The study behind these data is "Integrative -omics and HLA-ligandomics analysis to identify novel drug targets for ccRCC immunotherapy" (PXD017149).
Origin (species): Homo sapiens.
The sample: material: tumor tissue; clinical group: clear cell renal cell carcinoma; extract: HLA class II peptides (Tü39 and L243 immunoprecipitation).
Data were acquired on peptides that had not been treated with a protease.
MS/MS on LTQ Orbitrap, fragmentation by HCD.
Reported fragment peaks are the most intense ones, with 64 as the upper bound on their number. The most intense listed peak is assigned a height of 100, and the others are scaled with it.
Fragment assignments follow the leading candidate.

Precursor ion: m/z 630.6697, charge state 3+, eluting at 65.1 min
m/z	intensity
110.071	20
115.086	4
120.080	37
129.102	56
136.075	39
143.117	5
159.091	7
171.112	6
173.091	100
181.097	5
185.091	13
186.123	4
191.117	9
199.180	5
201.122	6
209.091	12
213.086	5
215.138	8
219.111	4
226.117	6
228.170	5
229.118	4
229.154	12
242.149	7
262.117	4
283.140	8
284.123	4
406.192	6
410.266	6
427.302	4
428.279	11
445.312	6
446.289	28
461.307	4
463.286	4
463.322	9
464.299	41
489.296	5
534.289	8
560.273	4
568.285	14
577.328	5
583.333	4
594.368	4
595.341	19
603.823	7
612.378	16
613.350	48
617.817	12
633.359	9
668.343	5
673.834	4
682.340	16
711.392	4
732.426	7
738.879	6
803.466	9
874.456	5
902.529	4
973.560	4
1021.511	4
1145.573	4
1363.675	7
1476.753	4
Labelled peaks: imm H = 110.071; imm F = 120.080; imm Y = 136.075; y2 = 173.091; a2 = 191.117; b2 = 219.111; y3-H2O = 283.140; y3-NH3 = 284.123; b9^2+ = 568.285; b5 = 583.333; b10^2+ = 617.817; b11-NH3^2+ = 673.834; b11^2+ = 682.340; b6 = 711.392; b12^2+ = 738.879; b7 = 874.456; b8 = 1021.511; b11 = 1363.675; b12 = 1476.753
Proposed sequence: AFKVHQYFNVELIQPG, probability 0.99
Monoisotopic mass: 1888.9836 Da
Bonds covered: 10 of 15
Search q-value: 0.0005
Protein match: Complement C3 (C3, P01024)
Location: 1460-1475
Protein's organism: Homo sapiens
Observed mass: 1888.987 Da
Probably co-isolated: DPQTFYYAVAVVKKDSG (3+, m/z 629.99): b2 = 213.086; y4 = 406.192; y5 = 534.289; y7 = 732.426; y9 = 902.529; y10 = 973.560